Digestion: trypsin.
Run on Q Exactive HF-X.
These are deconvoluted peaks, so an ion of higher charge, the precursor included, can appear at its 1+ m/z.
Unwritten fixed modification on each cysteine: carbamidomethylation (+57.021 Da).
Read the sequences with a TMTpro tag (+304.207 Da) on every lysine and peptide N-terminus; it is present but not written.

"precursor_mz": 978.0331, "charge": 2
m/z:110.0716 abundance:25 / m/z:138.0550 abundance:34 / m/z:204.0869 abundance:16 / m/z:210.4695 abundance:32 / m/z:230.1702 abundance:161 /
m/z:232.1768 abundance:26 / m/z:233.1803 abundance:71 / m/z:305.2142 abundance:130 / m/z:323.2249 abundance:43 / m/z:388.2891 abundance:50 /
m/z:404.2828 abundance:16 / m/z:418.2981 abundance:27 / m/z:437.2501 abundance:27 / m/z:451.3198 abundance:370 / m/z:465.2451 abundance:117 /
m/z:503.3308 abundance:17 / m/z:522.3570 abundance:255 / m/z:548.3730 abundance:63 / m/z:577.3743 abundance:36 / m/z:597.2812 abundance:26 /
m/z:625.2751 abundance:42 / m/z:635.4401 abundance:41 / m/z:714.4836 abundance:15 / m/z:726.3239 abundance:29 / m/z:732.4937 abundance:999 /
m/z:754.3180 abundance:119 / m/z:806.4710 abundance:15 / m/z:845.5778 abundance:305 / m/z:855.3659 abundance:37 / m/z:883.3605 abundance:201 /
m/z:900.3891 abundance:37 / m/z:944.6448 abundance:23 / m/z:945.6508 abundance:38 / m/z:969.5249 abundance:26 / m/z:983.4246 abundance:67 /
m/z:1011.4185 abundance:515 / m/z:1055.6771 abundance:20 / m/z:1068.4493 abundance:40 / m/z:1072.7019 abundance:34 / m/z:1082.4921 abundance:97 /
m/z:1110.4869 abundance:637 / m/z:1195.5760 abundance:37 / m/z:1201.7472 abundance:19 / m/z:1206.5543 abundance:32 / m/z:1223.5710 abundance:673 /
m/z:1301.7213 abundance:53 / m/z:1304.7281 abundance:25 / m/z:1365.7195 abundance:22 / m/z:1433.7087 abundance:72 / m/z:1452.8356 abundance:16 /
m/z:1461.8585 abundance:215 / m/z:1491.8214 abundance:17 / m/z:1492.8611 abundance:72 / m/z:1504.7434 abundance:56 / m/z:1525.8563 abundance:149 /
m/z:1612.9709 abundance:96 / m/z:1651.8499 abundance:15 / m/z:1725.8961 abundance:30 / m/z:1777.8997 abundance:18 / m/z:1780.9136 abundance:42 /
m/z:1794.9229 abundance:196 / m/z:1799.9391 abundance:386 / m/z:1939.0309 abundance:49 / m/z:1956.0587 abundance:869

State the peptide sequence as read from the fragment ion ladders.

The precursor ion at m/z 978.0331 carries charge 2+, so its neutral mass is 1954.052 Da.

From the C-terminus, the y series, with water plus one proton (19.018) as its origin:
y1 451.3198: +432.3020 = K(+304.21)
y2 522.3570: +71.0372 = A
y3 635.4401: +113.0831 = L/I
y4 732.4937: +97.0536 = P
y5 845.5778: +113.0841 = L/I
y6 944.6448: +99.0670 = V
y7 1072.7019: +128.0571 = Q
y8 1201.7472: +129.0453 = E
End of the y ladder to MH+: 753.31 = a stretch of undetermined residues

Beginning at a proton (1.007), read the b ions from the N-terminus:
b1 465.2451: +464.2378 = C(+57.02) with the terminal +304.21
b2 625.2751: +160.0300 = C(+57.02)
b3 754.3180: +129.0429 = E
b4 883.3605: +129.0425 = E
b5 1011.4185: +128.0580 = Q
b6 1110.4869: +99.0684 = V
b7 1223.5710: +113.0841 = L/I
b9 1433.7087: +210.1377 = tentatively L/I + P, order unknown
b10 1504.7434: +71.0347 = A
Final b -> MH+ less water: 432.30 = K(+304.21)

Spectrum assigned to CCEEQVLPLAK (calc. 1954.051 Da). These steps cannot tell L from I.

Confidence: confident
Ions assigned: y4 = 732.4937, b7 = 1223.5710, b6 = 1110.4869, b5 = 1011.4185, y1 = 451.3198, y5 = 845.5778, y2 = 522.3570, b4 = 883.3605, intact tag = 305.2142, b3 = 754.3180, b1 = 465.2451, a6 = 1082.4921, b9 = 1433.7087, a5 = 983.4246, b10 = 1504.7434, b2 = 625.2751, y3 = 635.4401, a7 = 1195.5760, a4 = 855.3659, y7 = 1072.7019, b7-NH3 = 1206.5543, a3 = 726.3239, a1 = 437.2501, parent-NH3^2+ = 969.5249, a2 = 597.2812, y6 = 944.6448, y7-NH3 = 1055.6771, y8 = 1201.7472, y4-H2O = 714.4836